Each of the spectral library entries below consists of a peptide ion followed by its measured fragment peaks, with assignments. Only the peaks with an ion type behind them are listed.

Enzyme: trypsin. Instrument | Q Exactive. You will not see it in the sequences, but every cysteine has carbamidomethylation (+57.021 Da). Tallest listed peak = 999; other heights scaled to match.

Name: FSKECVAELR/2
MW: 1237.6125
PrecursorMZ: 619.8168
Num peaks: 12
120.081 594 imm. F
175.120 265 y1
207.113 91 a2
216.135 274 internal SK
288.205 403 y2
488.282 228 y4
502.768 75 y8^2
587.353 166 y5
747.385 720 y6
858.414 67 y7-H2O
876.425 999 y7
1004.512 89 y8
Probability correct: 0.99